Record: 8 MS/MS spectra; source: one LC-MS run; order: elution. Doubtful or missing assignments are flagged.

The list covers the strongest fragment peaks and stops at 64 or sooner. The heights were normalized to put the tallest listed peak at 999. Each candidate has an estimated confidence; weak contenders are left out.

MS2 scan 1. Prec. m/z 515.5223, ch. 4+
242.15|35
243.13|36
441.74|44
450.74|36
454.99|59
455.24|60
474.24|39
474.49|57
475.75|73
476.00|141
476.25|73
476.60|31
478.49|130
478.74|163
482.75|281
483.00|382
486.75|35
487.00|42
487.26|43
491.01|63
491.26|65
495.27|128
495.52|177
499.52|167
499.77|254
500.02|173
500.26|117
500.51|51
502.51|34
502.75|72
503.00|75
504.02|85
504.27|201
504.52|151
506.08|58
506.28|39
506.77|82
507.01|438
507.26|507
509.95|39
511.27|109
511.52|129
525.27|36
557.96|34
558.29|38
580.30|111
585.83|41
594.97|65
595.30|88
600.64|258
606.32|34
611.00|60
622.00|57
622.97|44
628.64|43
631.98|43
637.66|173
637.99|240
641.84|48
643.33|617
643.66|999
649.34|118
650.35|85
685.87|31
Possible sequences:
- NNM[Oxidation]KQKEAAKQERVQQL (0.75)
Identified fragments:
242.15|35 y2-18
243.13|36 y2-17
441.74|44 y7-18^2
450.74|36 y7^2
454.99|59 ?
455.24|60 ?
474.24|39 ?
474.49|57 ?
475.75|73 ?
476.00|141 ?
476.25|73 ?
476.60|31 y12^3
478.49|130 ?
478.74|163 ?
482.75|281 ?
483.00|382 ?
486.75|35 ?
487.00|42 ?
487.26|43 ?
491.01|63 ?
491.26|65 ?
495.27|128 ?
495.52|177 ?
499.52|167 parent-64^4
499.77|254 parent-64^4 isotope
500.02|173 parent-64^4 2nd isotope
500.26|117 ?
500.51|51 ?
502.51|34 ?
502.75|72 ?
503.00|75 ?
504.02|85 ?
504.27|201 ?
504.52|151 ?
506.08|58 ?
506.28|39 y8-17^2
506.77|82 ?
507.01|438 ?
507.26|507 ?
509.95|39 ?
511.27|109 parent-17^4
511.52|129 parent-17^4 isotope
525.27|36 ?
557.96|34 b14^3
558.29|38 b14^3 isotope
580.30|111 b10^2
585.83|41 y10^2
594.97|65 ?
595.30|88 ?
600.64|258 b15^3
606.32|34 ?
611.00|60 y15^3
622.00|57 ?
622.97|44 ?
628.64|43 ?
631.98|43 ?
637.66|173 ?
637.99|240 ?
641.84|48 y11-17^2
643.33|617 b16^3
643.66|999 b16^3 isotope
649.34|118 ?
650.35|85 y11^2
685.87|31 ?

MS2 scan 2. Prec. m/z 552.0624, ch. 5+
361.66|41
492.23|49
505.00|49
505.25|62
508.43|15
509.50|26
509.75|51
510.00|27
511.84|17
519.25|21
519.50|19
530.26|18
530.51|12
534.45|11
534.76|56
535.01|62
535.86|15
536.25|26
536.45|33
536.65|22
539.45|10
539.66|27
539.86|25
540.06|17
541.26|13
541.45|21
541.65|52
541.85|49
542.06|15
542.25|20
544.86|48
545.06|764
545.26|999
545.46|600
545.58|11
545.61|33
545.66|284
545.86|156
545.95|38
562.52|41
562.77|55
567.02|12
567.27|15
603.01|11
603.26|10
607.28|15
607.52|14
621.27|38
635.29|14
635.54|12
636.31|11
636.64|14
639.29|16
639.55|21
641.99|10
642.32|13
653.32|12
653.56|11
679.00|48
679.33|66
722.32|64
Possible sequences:
- ALKEGSRDSADKDM[Oxidation]VVSTQTEEKSE (0.60)
Identified fragments:
361.66|41 y6^2
492.23|49 y4
505.00|49 ?
505.25|62 ?
508.43|15 ?
509.50|26 ?
509.75|51 ?
510.00|27 ?
511.84|17 ?
519.25|21 ?
519.50|19 ?
530.26|18 ?
530.51|12 ?
534.45|11 ?
534.76|56 ?
535.01|62 ?
535.86|15 ?
536.25|26 ?
536.45|33 ?
536.65|22 ?
539.45|10 ?
539.66|27 ?
539.86|25 ?
540.06|17 ?
541.26|13 ?
541.45|21 ?
541.65|52 ?
541.85|49 ?
542.06|15 ?
542.25|20 ?
544.86|48 ?
545.06|764 ?
545.26|999 ?
545.46|600 ?
545.58|11 ?
545.61|33 ?
545.66|284 ?
545.86|156 ?
545.95|38 ?
562.52|41 ?
562.77|55 ?
567.02|12 ?
567.27|15 ?
603.01|11 ?
603.26|10 y5-18
607.28|15 ?
607.52|14 ?
621.27|38 y5
635.29|14 ?
635.54|12 ?
636.31|11 b18^3
636.64|14 b18^3 isotope
639.29|16 ?
639.55|21 ?
641.99|10 ?
642.32|13 ?
653.32|12 ?
653.56|11 ?
679.00|48 b19^3
679.33|66 b19^3 isotope
722.32|64 y6

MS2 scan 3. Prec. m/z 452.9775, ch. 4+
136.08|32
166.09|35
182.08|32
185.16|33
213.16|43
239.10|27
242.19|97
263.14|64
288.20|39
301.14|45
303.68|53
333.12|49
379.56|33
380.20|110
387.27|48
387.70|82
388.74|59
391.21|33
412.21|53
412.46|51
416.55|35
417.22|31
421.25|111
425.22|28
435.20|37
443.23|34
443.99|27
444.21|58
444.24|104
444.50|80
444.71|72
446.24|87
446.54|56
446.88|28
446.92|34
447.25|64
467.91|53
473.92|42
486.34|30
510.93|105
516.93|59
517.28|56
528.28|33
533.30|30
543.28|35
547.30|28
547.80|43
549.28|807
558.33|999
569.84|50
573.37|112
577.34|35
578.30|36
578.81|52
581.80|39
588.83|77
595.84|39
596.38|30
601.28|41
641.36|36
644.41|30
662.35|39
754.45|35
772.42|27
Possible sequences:
- YPEEKEALQDRRQF (0.95)
Error: -2.4 ppm
Bond coverage: 8 of 13
Identified fragments:
136.08|32 immonium Y
166.09|35 y1
182.08|32 ?
185.16|33 ?
213.16|43 ?
239.10|27 ?
242.19|97 ?
263.14|64 ?
288.20|39 ?
301.14|45 ?
303.68|53 y4^2
333.12|49 ?
379.56|33 ?
380.20|110 ?
387.27|48 ?
387.70|82 ?
388.74|59 ?
391.21|33 ?
412.21|53 y13^4
412.46|51 y13^4 isotope
416.55|35 ?
417.22|31 ?
421.25|111 ?
425.22|28 y6^2
435.20|37 ?
443.23|34 ?
443.99|27 ?
444.21|58 ?
444.24|104 ?
444.50|80 ?
444.71|72 ?
446.24|87 ?
446.54|56 ?
446.88|28 ?
446.92|34 ?
447.25|64 ?
467.91|53 ?
473.92|42 y11^3
486.34|30 ?
510.93|105 ?
516.93|59 y12^3
517.28|56 y8^2
528.28|33 ?
533.30|30 ?
543.28|35 ?
547.30|28 ?
547.80|43 ?
549.28|807 y13^3
558.33|999 ?
569.84|50 ?
573.37|112 ?
577.34|35 ?
578.30|36 ?
578.81|52 ?
581.80|39 y9^2
588.83|77 ?
595.84|39 ?
596.38|30 ?
601.28|41 ?
641.36|36 ?
644.41|30 ?
662.35|39 ?
754.45|35 ?
772.42|27 ?

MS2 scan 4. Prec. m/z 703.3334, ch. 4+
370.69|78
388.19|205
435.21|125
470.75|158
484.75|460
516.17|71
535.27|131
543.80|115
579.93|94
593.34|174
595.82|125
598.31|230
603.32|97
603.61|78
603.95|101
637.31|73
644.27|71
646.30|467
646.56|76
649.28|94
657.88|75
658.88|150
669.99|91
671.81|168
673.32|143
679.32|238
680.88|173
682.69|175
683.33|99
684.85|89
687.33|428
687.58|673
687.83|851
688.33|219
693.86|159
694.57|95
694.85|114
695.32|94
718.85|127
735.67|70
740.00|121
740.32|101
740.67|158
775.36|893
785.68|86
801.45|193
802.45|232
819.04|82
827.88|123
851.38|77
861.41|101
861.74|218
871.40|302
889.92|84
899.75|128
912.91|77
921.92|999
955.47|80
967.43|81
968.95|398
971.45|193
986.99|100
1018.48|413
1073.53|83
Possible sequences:
- LDKVHM[Oxidation]EVTSAM[Oxidation]PHEAQVPEC[Carbamidomethyl]EKL (0.99)
Error: -1.4 ppm
Bond coverage: 14 of 23
Identified fragments:
370.69|78 b6^2
388.19|205 y6^2
435.21|125 b7^2
470.75|158 ?
484.75|460 b8^2
516.17|71 internal PEC[Carbamidomethyl]E
535.27|131 b9^2
543.80|115 ?
579.93|94 b15^3
593.34|174 b5
595.82|125 ?
598.31|230 ?
603.32|97 ?
603.61|78 b16^3
603.95|101 b16^3 isotope
637.31|73 ?
644.27|71 internal PEC[Carbamidomethyl]EK
646.30|467 b17^3
646.56|76 ?
649.28|94 ?
657.88|75 ?
658.88|150 ?
669.99|91 ?
671.81|168 ?
673.32|143 ?
679.32|238 b18^3
680.88|173 ?
682.69|175 ?
683.33|99 ?
684.85|89 ?
687.33|428 parent-64^4
687.58|673 parent-64^4 isotope
687.83|851 parent-64^4 2nd isotope
688.33|219 ?
693.86|159 ?
694.57|95 ?
694.85|114 ?
695.32|94 ?
718.85|127 y12^2
735.67|70 ?
740.00|121 y19^3
740.32|101 ?
740.67|158 ?
775.36|893 y6
785.68|86 y20^3
801.45|193 ?
802.45|232 ?
819.04|82 ?
827.88|123 y14^2
851.38|77 ?
861.41|101 y22^3
861.74|218 y22^3 isotope
871.40|302 y15^2
889.92|84 y16-64^2
899.75|128 y23^3
912.91|77 y16-18^2
921.92|999 y16^2
955.47|80 ?
967.43|81 ?
968.95|398 b17^2
971.45|193 y17^2
986.99|100 ?
1018.48|413 b18^2
1073.53|83 y9

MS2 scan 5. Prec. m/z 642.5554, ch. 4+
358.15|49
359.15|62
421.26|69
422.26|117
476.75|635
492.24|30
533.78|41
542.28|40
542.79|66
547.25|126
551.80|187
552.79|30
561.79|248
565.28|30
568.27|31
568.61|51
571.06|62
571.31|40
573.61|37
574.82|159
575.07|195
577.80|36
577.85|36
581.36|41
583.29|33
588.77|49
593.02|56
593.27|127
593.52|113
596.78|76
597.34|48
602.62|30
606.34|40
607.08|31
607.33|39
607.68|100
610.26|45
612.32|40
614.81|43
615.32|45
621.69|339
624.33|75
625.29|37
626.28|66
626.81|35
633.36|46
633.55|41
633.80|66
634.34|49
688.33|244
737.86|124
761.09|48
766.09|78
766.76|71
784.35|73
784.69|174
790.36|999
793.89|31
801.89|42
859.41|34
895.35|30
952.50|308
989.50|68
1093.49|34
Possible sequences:
- VVPHNESSDQVM[Oxidation]VDVVHHKTM[Oxidation]F (0.90)
Error: -0.8 ppm
Bond coverage: 7 of 21
Identified fragments:
358.15|49 ?
359.15|62 ?
421.26|69 ?
422.26|117 ?
476.75|635 ?
492.24|30 y12^3
533.78|41 ?
542.28|40 ?
542.79|66 ?
547.25|126 b10^2
551.80|187 ?
552.79|30 ?
561.79|248 ?
565.28|30 y9^2
568.27|31 ?
568.61|51 ?
571.06|62 ?
571.31|40 ?
573.61|37 ?
574.82|159 ?
575.07|195 ?
577.80|36 ?
577.85|36 ?
581.36|41 ?
583.29|33 ?
588.77|49 ?
593.02|56 y20^4
593.27|127 y20^4 isotope
593.52|113 y20^4 2nd isotope
596.78|76 b11^2
597.34|48 ?
602.62|30 ?
606.34|40 ?
607.08|31 ?
607.33|39 ?
607.68|100 ?
610.26|45 ?
612.32|40 ?
614.81|43 y10^2
615.32|45 y10^2 isotope
621.69|339 ?
624.33|75 ?
625.29|37 ?
626.28|66 ?
626.81|35 ?
633.36|46 ?
633.55|41 ?
633.80|66 ?
634.34|49 ?
688.33|244 y11^2
737.86|124 y12^2
761.09|48 ?
766.09|78 ?
766.76|71 ?
784.35|73 ?
784.69|174 ?
790.36|999 y20^3
793.89|31 ?
801.89|42 y13^2
859.41|34 y14^2
895.35|30 ?
952.50|308 ?
989.50|68 ?
1093.49|34 b10

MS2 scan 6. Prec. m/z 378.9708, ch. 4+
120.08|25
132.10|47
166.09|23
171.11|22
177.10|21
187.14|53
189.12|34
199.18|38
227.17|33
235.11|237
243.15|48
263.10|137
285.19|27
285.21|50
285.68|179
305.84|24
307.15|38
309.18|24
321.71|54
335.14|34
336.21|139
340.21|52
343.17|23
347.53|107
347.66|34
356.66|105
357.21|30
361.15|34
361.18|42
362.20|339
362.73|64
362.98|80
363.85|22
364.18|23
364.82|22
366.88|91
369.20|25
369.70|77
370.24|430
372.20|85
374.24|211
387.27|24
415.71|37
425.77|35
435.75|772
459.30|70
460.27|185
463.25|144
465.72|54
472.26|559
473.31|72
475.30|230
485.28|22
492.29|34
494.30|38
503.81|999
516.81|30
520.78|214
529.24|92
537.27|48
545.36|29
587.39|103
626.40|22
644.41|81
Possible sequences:
- AGHQIHVSLPVNKL (0.95)
Error: -2.1 ppm
Bond coverage: 7 of 13
Identified fragments:
120.08|25 ?
132.10|47 y1
166.09|23 ?
171.11|22 ?
177.10|21 ?
187.14|53 ?
189.12|34 ?
199.18|38 ?
227.17|33 ?
235.11|237 ?
243.15|48 ?
263.10|137 ?
285.19|27 ?
285.21|50 ?
285.68|179 y5^2
305.84|24 ?
307.15|38 ?
309.18|24 ?
321.71|54 ?
335.14|34 ?
336.21|139 y9^3
340.21|52 ?
343.17|23 ?
347.53|107 b10^3
347.66|34 ?
356.66|105 ?
357.21|30 y3-17
361.15|34 ?
361.18|42 ?
362.20|339 ?
362.73|64 ?
362.98|80 ?
363.85|22 ?
364.18|23 ?
364.82|22 ?
366.88|91 ?
369.20|25 ?
369.70|77 ?
370.24|430 ?
372.20|85 b7^2
374.24|211 y3
387.27|24 ?
415.71|37 b8^2
425.77|35 ?
435.75|772 ?
459.30|70 ?
460.27|185 ?
463.25|144 b9-18^2
465.72|54 ?
472.26|559 b9^2
473.31|72 y4
475.30|230 ?
485.28|22 ?
492.29|34 ?
494.30|38 ?
503.81|999 ?
516.81|30 ?
520.78|214 b10^2
529.24|92 ?
537.27|48 ?
545.36|29 ?
587.39|103 ?
626.40|22 ?
644.41|81 ?

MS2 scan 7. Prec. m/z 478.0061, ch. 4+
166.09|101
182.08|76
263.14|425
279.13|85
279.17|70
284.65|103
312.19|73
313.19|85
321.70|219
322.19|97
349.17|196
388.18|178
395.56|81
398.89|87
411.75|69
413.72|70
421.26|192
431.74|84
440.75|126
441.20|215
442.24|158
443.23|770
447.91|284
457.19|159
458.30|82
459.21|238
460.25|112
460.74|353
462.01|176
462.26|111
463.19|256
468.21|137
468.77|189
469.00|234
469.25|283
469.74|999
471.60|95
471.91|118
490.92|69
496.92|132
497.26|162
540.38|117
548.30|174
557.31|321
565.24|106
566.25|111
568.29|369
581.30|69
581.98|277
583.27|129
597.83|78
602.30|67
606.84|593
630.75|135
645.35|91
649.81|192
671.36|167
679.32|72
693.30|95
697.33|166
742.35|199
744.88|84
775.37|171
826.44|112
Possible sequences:
- AKM[Oxidation]VIDRVPSVEM[Oxidation]VRF (0.90)
Error: -0.4 ppm
Bond coverage: 6 of 15
Identified fragments:
166.09|101 y1
182.08|76 ?
263.14|425 ?
279.13|85 ?
279.17|70 ?
284.65|103 y4^2
312.19|73 ?
313.19|85 ?
321.70|219 ?
322.19|97 y2
349.17|196 y5^2
388.18|178 ?
395.56|81 ?
398.89|87 ?
411.75|69 ?
413.72|70 ?
421.26|192 y3
431.74|84 ?
440.75|126 ?
441.20|215 ?
442.24|158 ?
443.23|770 ?
447.91|284 b12^3
457.19|159 ?
458.30|82 ?
459.21|238 ?
460.25|112 ?
460.74|353 ?
462.01|176 parent-64^4
462.26|111 parent-64^4 isotope
463.19|256 ?
468.21|137 ?
468.77|189 ?
469.00|234 ?
469.25|283 ?
469.74|999 ?
471.60|95 ?
471.91|118 ?
490.92|69 ?
496.92|132 b13^3
497.26|162 b13^3 isotope
540.38|117 ?
548.30|174 b10-18^2
557.31|321 b10^2
565.24|106 ?
566.25|111 ?
568.29|369 y4
581.30|69 ?
581.98|277 b15^3
583.27|129 ?
597.83|78 b11-18^2
602.30|67 ?
606.84|593 b11^2
630.75|135 ?
645.35|91 ?
649.81|192 ?
671.36|167 b12^2
679.32|72 y5-18
693.30|95 ?
697.33|166 y5
742.35|199 ?
744.88|84 b13^2
775.37|171 ?
826.44|112 ?

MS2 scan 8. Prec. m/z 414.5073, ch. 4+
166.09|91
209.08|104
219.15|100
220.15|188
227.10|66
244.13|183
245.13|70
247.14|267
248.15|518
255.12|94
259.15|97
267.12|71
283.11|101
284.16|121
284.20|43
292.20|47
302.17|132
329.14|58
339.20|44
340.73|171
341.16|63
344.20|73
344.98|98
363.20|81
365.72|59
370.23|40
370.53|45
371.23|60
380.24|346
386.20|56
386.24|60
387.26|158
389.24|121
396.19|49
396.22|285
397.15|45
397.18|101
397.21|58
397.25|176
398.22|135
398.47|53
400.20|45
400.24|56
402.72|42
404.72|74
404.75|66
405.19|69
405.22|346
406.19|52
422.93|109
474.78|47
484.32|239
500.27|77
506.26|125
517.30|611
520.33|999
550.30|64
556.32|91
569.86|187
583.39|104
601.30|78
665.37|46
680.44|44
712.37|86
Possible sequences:
- ALLDKKLGSIVQEKL (0.60)
Identified fragments:
166.09|91 ?
209.08|104 ?
219.15|100 ?
220.15|188 ?
227.10|66 ?
244.13|183 ?
245.13|70 ?
247.14|267 ?
248.15|518 ?
255.12|94 ?
259.15|97 y4^2
267.12|71 ?
283.11|101 ?
284.16|121 ?
284.20|43 ?
292.20|47 ?
302.17|132 ?
329.14|58 ?
339.20|44 ?
340.73|171 ?
341.16|63 ?
344.20|73 ?
344.98|98 ?
363.20|81 ?
365.72|59 ?
370.23|40 ?
370.53|45 ?
371.23|60 y3-18
380.24|346 b11^3
386.20|56 internal QEK
386.24|60 internal KLGS
387.26|158 ?
389.24|121 y3
396.19|49 ?
396.22|285 ?
397.15|45 ?
397.18|101 ?
397.21|58 ?
397.25|176 ?
398.22|135 ?
398.47|53 ?
400.20|45 ?
400.24|56 ?
402.72|42 ?
404.72|74 ?
404.75|66 ?
405.19|69 ?
405.22|346 ?
406.19|52 ?
422.93|109 b12^3
474.78|47 ?
484.32|239 ?
500.27|77 y4-17
506.26|125 ?
517.30|611 y4
520.33|999 b10^2
550.30|64 ?
556.32|91 ?
569.86|187 b11^2
583.39|104 ?
601.30|78 ?
665.37|46 ?
680.44|44 ?
712.37|86 ?

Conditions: Sample from Chlamydomonas reinhardtii. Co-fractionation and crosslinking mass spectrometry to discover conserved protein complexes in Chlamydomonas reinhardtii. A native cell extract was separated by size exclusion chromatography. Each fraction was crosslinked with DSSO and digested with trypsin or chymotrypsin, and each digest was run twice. The sample: run type: fraction series; strain: UTEX 90; material: whole-cell native extract; treatment: DSSO crosslinking (0.5 mM, 1 hour); extract: size exclusion chromatography fraction of native extract; fraction: SEC fraction 10. Digestion enzyme: chymotrypsin. The spectra come from Orbitrap Fusion Lumos, and fragmentation was by CID.